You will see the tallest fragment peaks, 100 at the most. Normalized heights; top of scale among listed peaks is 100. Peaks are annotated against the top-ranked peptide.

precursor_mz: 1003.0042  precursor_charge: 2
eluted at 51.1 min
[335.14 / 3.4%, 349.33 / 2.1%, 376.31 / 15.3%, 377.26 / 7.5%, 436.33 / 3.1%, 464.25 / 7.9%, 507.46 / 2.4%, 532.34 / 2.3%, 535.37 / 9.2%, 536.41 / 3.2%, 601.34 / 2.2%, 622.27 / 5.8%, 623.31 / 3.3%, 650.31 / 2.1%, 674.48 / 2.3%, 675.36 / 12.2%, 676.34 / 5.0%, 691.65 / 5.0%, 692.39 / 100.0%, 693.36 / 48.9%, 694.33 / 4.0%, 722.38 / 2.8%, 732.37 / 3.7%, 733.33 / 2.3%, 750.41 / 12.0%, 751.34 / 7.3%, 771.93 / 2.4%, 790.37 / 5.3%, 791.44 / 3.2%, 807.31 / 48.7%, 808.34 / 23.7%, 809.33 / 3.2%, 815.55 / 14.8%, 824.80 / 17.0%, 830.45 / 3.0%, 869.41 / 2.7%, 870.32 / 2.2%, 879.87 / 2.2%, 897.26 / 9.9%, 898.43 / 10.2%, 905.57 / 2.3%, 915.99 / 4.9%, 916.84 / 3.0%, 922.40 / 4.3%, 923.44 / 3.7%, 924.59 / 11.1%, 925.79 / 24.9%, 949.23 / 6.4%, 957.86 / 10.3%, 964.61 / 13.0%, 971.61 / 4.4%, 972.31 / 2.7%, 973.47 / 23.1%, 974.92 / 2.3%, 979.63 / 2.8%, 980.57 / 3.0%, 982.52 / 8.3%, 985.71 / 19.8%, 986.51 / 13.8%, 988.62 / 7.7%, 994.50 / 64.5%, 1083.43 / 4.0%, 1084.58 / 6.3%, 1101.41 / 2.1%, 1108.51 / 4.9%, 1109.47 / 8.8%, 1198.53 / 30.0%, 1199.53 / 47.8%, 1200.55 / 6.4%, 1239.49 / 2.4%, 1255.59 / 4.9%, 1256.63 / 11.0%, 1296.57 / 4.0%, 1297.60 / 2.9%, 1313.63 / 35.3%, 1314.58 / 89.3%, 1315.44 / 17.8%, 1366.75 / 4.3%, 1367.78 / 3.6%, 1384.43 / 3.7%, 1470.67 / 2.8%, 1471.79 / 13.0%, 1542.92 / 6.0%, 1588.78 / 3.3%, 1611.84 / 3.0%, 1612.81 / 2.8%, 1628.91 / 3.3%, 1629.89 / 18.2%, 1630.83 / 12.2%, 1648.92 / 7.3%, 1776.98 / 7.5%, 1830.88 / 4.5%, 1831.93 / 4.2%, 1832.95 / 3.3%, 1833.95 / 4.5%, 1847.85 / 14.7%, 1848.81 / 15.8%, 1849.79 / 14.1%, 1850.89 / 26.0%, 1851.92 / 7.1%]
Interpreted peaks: 349.33 (a1) | 376.31 (y1) | 377.26 (b1) | 436.33 (a2) | 464.25 (b2) | 507.46 (a3) | 532.34 (y2) | 535.37 (b3) | 536.41 (b3 13C) | 622.27 (b4) | 674.48 (y3-H2O) | 675.36 (y3-NH3) | 676.34 (y3-NH3 13C) | 692.39 (y3) | 693.36 (y3 13C) | 722.38 (a5) | 732.37 (b5-H2O) | 750.41 (b5) | 751.34 (b5 13C) | 790.37 (y4-NH3) | 791.44 (y4-NH3 13C) | 807.31 (y4) | 808.34 (y4 13C) | 922.40 (y5) | 1083.43 (b7) | 1108.51 (y6) | 1198.53 (b8) | 1255.59 (y7) | 1296.57 (b9-NH3) | 1297.60 (b9-NH3 13C) | 1313.63 (b9) | 1366.75 (y8-NH3) | 1367.78 (y8-NH3 13C) | 1470.67 (y9) | 1628.91 (y11) | 1629.89 (b11) | 1630.83 (b11 13C)
Candidate peptides:
1) (tmt)-FSASQFWDDC(cam)RK(tmt): very high
Calculated monoisotopic mass: 2003.9929 Da
Matched intensity: 42%
Cleavages seen: 11 of 11
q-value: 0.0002
Source protein: Long-chain fatty acid transport protein 2 (Slc27a2, O35488)
Organism: Mus musculus
Precursor neutral mass: 2003.994 Da
Residues whose order the peaks leave open: none

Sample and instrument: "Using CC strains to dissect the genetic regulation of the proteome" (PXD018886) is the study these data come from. The sample originates from Mus musculus. The enzyme used for digestion was trypsin. How were the spectra acquired? On Orbitrap Fusion Lumos, using CID. Fragment m/z values are accurate only to about 0.5.